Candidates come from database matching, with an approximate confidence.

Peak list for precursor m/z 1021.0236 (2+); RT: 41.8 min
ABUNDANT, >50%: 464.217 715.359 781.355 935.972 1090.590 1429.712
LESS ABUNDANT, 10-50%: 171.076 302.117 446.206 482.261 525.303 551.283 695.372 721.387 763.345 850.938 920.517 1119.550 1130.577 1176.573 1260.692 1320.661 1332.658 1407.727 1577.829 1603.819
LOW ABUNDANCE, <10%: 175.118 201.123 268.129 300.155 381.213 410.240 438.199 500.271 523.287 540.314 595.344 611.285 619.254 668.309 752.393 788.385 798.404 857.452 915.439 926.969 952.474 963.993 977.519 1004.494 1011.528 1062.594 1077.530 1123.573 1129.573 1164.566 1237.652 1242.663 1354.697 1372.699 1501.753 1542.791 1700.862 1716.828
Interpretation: GLP(+15.99)GPP(+15.99)GIKGP(+15.99)AGIP(+15.99)GFP(+15.99)GM(+15.99)K, 0.70
Neutral mass: 2040.033 Da
Interpreted peaks: 464.217 y4, 611.285 y5, 668.309 y6, 781.355 y7, 1320.661 y13, 1603.819 y16, 1700.862 y17, 850.938 y17^2, 935.972 y19^2, 551.283 b6, 721.387 b8, 1090.590 b12, 1260.692 b14, 1577.829 b17, 446.206 y4-H2O, 1130.577 b13-NH3, 523.287 a6, 1062.594 a12, 171.076 internal-P(+15.99)G, 268.129 internal-P(+15.99)GP, 381.213 internal-LP(+15.99)GP, 438.199 internal-P(+15.99)GPP(+15.99)G

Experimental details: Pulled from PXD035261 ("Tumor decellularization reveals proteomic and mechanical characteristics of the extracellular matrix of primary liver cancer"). The biological material was derived from Homo sapiens. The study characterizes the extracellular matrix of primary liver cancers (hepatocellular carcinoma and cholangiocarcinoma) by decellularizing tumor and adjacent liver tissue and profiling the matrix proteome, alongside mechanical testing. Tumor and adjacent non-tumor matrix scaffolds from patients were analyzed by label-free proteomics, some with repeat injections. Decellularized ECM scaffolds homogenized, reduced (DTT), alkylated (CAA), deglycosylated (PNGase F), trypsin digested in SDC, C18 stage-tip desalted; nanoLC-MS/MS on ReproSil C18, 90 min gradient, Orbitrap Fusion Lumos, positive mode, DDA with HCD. The digestion used trypsin. Fragmentation by HCD; spectra measured on Orbitrap Fusion Lumos.